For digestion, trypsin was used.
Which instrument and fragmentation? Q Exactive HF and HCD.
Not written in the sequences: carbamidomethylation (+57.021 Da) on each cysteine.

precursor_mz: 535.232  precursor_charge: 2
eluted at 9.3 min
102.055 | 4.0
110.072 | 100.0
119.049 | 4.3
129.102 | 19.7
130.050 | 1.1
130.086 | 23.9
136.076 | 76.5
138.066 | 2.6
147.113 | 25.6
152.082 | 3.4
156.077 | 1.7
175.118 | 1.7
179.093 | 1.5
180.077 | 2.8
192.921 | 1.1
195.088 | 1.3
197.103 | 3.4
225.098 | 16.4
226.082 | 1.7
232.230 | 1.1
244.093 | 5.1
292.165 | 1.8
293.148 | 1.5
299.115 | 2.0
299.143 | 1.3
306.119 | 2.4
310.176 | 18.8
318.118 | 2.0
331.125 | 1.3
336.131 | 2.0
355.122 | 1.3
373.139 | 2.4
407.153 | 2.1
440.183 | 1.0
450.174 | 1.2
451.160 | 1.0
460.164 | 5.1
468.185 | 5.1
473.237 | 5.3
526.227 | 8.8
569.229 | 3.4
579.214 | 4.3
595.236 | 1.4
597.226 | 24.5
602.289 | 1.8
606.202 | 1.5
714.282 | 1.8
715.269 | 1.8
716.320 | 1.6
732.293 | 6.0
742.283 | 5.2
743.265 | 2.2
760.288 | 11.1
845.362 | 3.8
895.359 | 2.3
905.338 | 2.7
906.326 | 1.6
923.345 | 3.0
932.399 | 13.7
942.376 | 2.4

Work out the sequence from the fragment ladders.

From precursor m/z 535.232 and charge 2+, the neutral mass comes to 1068.449 Da.

y ions: C-terminus first, starting mass water plus a proton (19.018):
y1 147.113: +128.095 = K
y2 310.176: +163.063 = Y
y3 473.237: +163.061 = Y
y4 602.289: +129.052 = E
y5 716.320: +114.031 = N
y6 845.362: +129.042 = E
y7 932.399: +87.037 = S
Mass difference, last y ion to MH+: 137.06 = H

The b ladder begins at 1.007 (a proton) and is read from the N-terminus:
b2 225.098: +224.091 = a gap that may be H + S (this step gives no order)
b4 468.185: +243.087 = a gap that may be D + Q, or E + N, or G + W (this step gives no order)
b5 597.226: +129.041 = E
b6 760.288: +163.062 = Y
b7 923.345: +163.057 = Y
Remaining mass between the last b ion and MH+ - H2O: 128.10 = K

The spectrum matches HSENEYYK, whose calculated mass is 1068.451 Da.

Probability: 0.99
Labelled peaks: y1 147.113; y2 310.176; y3 473.237; y4 602.289; y5 716.320; y6 845.362; y7 932.399; b2 225.098; b4 468.185; b5 597.226; b5(2+) 299.115; b6 760.288; b7 923.345; y1-H2O 129.102; y1-NH3 130.086; y2-H2O 292.165; y2-NH3 293.148; b3-H2O 336.131; b4-H2O 450.174; b4-NH3 451.160; b4-NH3(2+) 226.082; b5-H2O 579.214; b6-H2O 742.283; b6-NH3 743.265; b7-H2O 905.338; b7-NH3 906.326; a2 197.103; a5 569.229; a6 732.293; a7 895.359; prec-H2O(2+) 526.227; internal-EN 244.093; internal-SEN 331.125; internal-NEY 407.153; internal-SENE 460.164; E immonium 102.055; H immonium 110.072; Y immonium 136.076